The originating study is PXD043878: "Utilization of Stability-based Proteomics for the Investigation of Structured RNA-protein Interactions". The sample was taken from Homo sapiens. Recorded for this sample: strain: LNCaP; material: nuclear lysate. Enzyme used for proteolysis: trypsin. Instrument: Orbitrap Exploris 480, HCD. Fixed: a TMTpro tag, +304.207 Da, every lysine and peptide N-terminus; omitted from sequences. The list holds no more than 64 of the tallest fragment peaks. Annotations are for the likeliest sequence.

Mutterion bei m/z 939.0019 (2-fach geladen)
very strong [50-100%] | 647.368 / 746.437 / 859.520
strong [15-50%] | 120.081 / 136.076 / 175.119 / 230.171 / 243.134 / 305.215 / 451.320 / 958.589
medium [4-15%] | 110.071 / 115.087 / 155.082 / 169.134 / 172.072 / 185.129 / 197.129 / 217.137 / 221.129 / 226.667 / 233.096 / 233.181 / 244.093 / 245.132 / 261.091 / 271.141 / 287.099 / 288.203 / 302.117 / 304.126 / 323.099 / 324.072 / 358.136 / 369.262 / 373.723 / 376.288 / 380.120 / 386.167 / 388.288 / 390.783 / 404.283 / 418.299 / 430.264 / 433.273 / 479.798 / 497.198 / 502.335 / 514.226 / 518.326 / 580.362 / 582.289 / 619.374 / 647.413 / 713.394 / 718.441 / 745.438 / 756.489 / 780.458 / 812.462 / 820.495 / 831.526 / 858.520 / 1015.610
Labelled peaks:
b1: 404.283
b2: 518.326
b3: 647.368
b4: 746.437
b5: 859.520
b6: 958.589
b7: 1015.610
y2-H2O: 243.134
a1: 376.288
a3: 619.374
a4: 718.441
a5: 831.526
int GN: 172.072
int LM-CO: 217.137
int ME-CO: 233.096
int NE: 244.093
int LM: 245.132
int ME: 261.091
int VGN: 271.141
int GND: 287.099
int NDQ: 358.136
int VGND: 386.167
tag ion: 305.215
Interpretation: VNEVIVGNDQLMEI - 99%
Molecular formula: C75[13C]7H138N18[15N]2O27S
Bond coverage: 7 of 13
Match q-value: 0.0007
From protein: Translation initiation factor eIF2B subunit gamma (EIF2B3, Q9NR50)
Organism: Homo sapiens
Measured neutral mass: 1875.989 Da
Order not fixed by the main ion series: N8-I14